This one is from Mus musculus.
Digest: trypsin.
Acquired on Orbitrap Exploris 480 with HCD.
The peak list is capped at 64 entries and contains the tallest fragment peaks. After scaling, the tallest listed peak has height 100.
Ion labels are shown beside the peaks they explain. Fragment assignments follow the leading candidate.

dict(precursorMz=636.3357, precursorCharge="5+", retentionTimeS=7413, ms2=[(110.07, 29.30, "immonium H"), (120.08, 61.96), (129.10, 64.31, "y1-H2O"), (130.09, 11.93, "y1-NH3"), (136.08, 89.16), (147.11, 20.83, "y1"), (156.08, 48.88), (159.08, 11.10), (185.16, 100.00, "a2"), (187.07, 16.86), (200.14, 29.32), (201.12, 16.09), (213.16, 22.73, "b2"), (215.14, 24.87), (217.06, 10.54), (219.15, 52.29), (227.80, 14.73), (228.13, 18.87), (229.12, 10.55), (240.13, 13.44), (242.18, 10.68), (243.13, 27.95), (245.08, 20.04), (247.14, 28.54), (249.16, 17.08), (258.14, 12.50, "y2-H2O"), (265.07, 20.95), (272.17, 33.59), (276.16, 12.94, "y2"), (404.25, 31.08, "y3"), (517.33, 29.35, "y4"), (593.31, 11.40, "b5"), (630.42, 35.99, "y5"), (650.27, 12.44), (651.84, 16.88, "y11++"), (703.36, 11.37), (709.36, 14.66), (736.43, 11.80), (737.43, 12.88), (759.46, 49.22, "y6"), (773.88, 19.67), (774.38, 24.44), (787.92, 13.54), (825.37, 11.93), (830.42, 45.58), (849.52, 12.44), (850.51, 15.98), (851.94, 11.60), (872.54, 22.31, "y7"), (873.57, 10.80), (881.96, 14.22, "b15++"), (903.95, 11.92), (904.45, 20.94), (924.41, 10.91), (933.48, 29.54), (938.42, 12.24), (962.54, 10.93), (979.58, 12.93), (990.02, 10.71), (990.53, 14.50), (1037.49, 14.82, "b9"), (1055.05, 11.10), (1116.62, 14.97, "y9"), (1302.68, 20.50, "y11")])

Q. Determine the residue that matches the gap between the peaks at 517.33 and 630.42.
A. Between the peaks lies a gap of 113.09, matching leucine or isoleucine (L/I), for which the residue mass is 113.08.

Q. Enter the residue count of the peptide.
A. A total of 27 residues.

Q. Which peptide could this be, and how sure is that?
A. LVENHLDSEIQKLDQIGEDELELLKEK (near certain)

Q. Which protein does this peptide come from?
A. Thioredoxin domain-containing protein 9 (Txndc9, Q9CQ79), residues 24 to 50.

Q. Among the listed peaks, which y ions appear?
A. y1, y2, y3, y4, y5, y6, y7, y9 and y11.

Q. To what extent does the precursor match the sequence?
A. The calculated value is m/z 636.3363, and the resulting error is -1.0 ppm.

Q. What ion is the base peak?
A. The peak at m/z 185.16 belongs to a2, i.e. the first 2 residues (LV), charge 1+, minus CO.